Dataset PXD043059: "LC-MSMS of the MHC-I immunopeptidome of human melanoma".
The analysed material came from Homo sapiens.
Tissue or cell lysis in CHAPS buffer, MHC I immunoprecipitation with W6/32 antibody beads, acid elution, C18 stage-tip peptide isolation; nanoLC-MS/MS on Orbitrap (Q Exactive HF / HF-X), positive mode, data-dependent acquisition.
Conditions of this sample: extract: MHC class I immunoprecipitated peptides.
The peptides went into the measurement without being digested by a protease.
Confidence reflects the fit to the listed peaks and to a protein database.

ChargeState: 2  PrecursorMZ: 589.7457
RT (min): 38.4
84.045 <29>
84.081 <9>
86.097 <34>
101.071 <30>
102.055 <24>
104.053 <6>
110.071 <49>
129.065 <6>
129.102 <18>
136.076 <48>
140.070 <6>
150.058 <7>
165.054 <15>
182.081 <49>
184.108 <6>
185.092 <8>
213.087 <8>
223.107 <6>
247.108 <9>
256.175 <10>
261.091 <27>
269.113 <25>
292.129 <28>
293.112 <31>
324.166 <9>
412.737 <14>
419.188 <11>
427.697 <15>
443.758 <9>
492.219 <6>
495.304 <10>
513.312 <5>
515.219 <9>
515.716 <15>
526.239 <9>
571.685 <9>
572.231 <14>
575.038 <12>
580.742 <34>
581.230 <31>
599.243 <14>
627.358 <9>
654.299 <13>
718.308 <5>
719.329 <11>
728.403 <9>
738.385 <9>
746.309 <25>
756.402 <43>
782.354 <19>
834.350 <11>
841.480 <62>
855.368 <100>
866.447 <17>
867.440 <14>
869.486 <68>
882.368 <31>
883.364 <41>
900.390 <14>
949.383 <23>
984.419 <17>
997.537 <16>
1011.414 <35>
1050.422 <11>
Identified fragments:
  150.058 y1+
  719.329 y5+
  834.350 y6+
  949.383 y7+
  1050.422 y8+
  900.390 b7+
  515.219 b8++
  261.091 y2-H2O+
  213.087 b2-NH3+
  599.243 b5-NH3+
  746.309 b6-NH3+
  882.368 b7-H2O+
  883.364 b7-NH3+
  1011.414 b8-H2O+
  101.071 a1+
  580.742 p-H2O++
  581.230 p-NH3++
  84.045 Imm-E-H2O
  102.055 Imm-E
  104.053 Imm-M
  110.071 Imm-H
Call: QTDDRFHEM (confidence 0.90)
PTMs: none
Intensity explained: 36%
Bond coverage: 6 of 8
Protein: E3 ubiquitin-protein ligase TRAF7 (TRAF7, Q6Q0C0)
Residues: 293-301
Organism: Homo sapiens